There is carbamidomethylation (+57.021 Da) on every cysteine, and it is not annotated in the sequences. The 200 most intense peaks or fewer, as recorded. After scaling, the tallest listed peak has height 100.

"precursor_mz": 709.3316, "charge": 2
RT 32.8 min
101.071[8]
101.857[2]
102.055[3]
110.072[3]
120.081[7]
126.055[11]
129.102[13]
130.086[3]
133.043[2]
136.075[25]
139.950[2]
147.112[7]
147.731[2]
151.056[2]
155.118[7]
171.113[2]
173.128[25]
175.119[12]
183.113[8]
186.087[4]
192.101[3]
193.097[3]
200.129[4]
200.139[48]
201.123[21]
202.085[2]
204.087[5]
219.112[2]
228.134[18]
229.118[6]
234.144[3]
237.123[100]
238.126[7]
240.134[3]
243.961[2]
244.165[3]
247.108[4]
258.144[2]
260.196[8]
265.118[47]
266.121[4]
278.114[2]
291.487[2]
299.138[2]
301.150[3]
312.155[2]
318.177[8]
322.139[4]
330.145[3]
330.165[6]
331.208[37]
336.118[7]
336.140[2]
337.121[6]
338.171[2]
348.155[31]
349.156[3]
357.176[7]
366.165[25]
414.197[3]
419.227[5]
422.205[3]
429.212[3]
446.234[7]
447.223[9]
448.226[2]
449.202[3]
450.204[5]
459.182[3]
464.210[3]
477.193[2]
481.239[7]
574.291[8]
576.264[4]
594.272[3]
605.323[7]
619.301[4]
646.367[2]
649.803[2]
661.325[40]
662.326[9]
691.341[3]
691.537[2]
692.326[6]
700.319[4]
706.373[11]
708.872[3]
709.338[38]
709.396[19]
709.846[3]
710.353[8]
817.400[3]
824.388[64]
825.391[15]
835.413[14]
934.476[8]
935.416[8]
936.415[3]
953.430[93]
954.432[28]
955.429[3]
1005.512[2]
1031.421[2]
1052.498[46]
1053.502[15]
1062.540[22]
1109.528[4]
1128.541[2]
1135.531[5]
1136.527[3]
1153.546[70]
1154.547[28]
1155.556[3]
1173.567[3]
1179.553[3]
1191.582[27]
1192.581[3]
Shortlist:
#1 TYTVEYSQDGVR	0.99
Calculated monoisotopic mass: 1416.6521 Da
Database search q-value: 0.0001
Observed mass: 1416.649 Da
Order not fixed by the main ion series: T1-Y2, G10-V11
Fragment matches:
101.071: Imm-Q
102.055: Imm-E
136.075: Imm-Y
173.128: internal TV-CO
175.119: y1
183.113: internal TV-H2O
201.123: internal TV
229.118: internal VE
237.123: a2
238.126: a2 isotope
247.108: b2-H2O
265.118: b2
266.121: b2 isotope
312.155: internal TVE-H2O
330.165: internal TVE
331.208: y3
338.171: a3
348.155: b3-H2O
349.156: b3-H2O isotope
366.165: b3
429.212: y4-NH3
446.234: y4
447.223: b4-H2O
448.226: b4-H2O isotope
574.291: y5
576.264: b5-H2O
594.272: b5
649.803: y11-H2O^2
661.325: y6
662.326: y6 isotope
824.388: y7
825.391: y7 isotope
935.416: y8-H2O
936.415: y8-H2O isotope
953.430: y8
954.432: y8 isotope
955.429: y8 2nd isotope
1052.498: y9
1053.502: y9 isotope
1135.531: y10-H2O
1136.527: y10-H2O isotope
1153.546: y10
1154.547: y10 isotope
1155.556: y10 2nd isotope

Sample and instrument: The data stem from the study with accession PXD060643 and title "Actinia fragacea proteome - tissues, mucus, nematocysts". The origin of the sample is Actinia fragacea. Recorded for this sample: material: nematocysts; extract: SDT buffer protein extract, trypsin digest. The digest was prepared with trypsin. Source instrument: Q Exactive HF.